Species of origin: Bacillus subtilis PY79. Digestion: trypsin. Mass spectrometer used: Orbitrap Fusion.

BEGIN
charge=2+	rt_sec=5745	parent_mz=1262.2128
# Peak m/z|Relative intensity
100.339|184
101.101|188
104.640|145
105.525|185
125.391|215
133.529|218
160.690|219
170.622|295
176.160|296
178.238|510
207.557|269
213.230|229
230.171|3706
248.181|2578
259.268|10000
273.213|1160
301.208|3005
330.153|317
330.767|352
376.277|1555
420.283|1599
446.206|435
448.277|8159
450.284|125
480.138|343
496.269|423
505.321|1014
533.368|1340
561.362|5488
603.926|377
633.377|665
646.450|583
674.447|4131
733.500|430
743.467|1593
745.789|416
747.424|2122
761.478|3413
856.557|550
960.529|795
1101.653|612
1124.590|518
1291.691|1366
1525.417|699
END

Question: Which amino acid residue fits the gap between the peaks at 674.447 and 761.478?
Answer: Gap of 87.031 observed, consistent with residue mass 87.032 for serine (S).

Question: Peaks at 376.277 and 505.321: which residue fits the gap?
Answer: The match is glutamate (E): gap 129.044, residue mass 129.043.

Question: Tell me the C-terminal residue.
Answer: Lysine, i.e. K.

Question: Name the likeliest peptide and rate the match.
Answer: [TMT6plex]-AFILSIGTSLPAYNVNQEK[TMT6plex]
Probability: 0.99

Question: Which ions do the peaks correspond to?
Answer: 230.17 is whole tag, 273.21 is a_1, 301.21 is b_1, 376.28 is y_1, 420.28 is a_2, 446.21 is int. PAYN, 448.28 is b_2, 505.32 is y_2, 533.37 is a_3, 561.36 is b_3, 633.38 is y_3, 646.45 is a_4, 674.45 is b_4, 743.47 is b_5-H2O, 747.42 is y_4, 761.48 is b_5, 856.56 is b_6-H2O, 960.53 is y_6, 1101.65 is b_9-H2O, 1291.69 is y_9

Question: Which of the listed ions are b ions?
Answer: b1, b2, b3, b4 and b5.

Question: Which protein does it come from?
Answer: Putative chalcone synthase (bcsA, P54157), residues 2 to 20; it is shared, with other genes numbering 1.

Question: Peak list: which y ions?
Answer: y1, y2, y3, y4, y6 and y9.